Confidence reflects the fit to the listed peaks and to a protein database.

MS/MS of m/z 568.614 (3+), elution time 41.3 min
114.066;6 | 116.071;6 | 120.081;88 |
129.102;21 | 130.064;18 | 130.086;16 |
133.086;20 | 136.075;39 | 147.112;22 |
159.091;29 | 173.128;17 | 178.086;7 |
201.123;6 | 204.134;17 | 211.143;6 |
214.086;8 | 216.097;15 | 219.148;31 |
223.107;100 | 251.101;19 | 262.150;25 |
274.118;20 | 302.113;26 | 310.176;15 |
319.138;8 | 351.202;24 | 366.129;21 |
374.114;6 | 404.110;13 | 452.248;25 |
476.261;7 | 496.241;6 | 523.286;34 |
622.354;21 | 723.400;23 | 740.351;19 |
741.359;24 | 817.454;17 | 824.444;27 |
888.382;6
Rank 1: SYDWSQITTVATFGK - confident, 99%
PTMs: none | Calculated mass: 1702.8203 Da | Backbone bonds with an ion: 10 of 14 | From protein: Di-N-acetylchitobiase (CTBS, Q01459) | Protein's organism: Homo sapiens | Order not fixed by the main ion series: S1-Y2, W4-I7
Interpreted peaks:
a2 223.107
immonium F 120.081
immonium Y 136.075
y5 523.286
immonium W 159.091
y8 824.444
int. DW 302.113
y5++ 262.150
y4 452.248
y3 351.202
y7 723.400
y1 147.112
y1-H2O 129.102
y6 622.354
b3 366.129
int. WS 274.118
b2 251.101
y2 204.134
int. TV-CO 173.128
y1-NH3 130.086
int. SQ 216.097
int. TV 201.123

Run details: Sampled organism(s): Homo sapiens. Experimental condition: material: urine; clinical group: healthy; extract: protein fraction (ultrafiltration retentate, digested); fraction: fraction 3-5; method: LC-MS/MS, Q Exactive. The technique used to fragment the peptides was HCD.